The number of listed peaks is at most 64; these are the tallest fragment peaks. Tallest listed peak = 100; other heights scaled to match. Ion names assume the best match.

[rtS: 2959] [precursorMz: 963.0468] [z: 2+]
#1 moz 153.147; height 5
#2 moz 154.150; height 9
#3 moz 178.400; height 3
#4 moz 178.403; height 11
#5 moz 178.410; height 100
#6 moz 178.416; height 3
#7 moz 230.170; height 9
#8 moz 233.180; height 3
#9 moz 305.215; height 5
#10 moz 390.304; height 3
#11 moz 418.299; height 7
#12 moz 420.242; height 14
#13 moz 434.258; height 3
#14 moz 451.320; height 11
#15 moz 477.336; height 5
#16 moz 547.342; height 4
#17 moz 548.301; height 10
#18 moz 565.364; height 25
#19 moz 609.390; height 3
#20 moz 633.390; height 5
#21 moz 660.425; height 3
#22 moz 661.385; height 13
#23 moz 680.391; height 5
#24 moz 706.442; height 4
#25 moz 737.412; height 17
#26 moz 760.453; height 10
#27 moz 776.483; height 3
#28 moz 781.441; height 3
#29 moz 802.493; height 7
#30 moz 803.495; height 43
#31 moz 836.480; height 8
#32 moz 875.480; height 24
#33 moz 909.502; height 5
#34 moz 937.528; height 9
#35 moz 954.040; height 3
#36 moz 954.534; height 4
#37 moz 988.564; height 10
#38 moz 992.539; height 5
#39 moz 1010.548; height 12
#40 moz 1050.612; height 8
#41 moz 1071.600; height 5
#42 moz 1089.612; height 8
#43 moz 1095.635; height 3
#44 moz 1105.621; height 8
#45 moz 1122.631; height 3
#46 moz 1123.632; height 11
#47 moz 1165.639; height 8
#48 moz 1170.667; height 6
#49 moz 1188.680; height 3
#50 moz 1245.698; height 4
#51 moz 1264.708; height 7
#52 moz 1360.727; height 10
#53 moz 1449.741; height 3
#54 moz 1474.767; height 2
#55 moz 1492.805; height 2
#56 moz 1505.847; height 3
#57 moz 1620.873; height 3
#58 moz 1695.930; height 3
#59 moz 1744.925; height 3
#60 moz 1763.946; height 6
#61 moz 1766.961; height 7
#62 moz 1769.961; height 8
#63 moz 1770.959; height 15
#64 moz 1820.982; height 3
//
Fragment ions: 451.320: y1; 565.364: y2; 680.391: y3; 737.412: y4; 836.480: y5; 937.528: y6; 1050.612: y7; 1165.639: y8; 1264.708: y9; 1505.847: y11; 420.242: b1; 548.301: b2; 661.385: b3; 760.453: b4; 875.480: b5; 988.564: b6; 1089.612: b7; 1188.680: b8; 1245.698: b9; 1360.727: b10; 1474.767: b11; 1071.600: b7-H2O; 1170.667: b8-H2O; 633.390: a3; 954.040: p-H2O²⁺; 954.534: p-NH3²⁺; 305.215: intact tag
Possible sequences:
1. (tmtpro)-DQIVDLTVGN(deam)NK(tmtpro) [0.99]
PTMs: a TMTpro tag on the N-terminus, deamidation on N10 and a TMTpro tag on K12 | Chemical formula: C71[13C]14H143N17[15N]4O28 | Theoretical neutral mass: 1924.0763 Da | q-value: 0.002 | Protein match: Keratin, type I cytoskeletal 9 (KRT9, P35527) | Location: 213-224 | Protein's organism: Homo sapiens

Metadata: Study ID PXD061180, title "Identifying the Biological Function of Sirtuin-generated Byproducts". The analysed material came from Homo sapiens. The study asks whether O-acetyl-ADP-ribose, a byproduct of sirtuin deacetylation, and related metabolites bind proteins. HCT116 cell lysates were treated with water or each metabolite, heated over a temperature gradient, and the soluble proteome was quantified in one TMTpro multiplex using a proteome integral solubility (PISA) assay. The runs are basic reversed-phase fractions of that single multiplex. The sample: strain: HCT116; material: cell lysate; extract: soluble fraction after 48-58 °C heat gradient; multiplexed treatments: water control, O-acetyl-ADP-ribose, ADP-ribose, nicotinamide, NAD, AMP (1 mM each). Protein digestion was performed with trypsin. The measurements used Orbitrap Fusion Lumos as the mass spectrometer and HCD for fragmentation.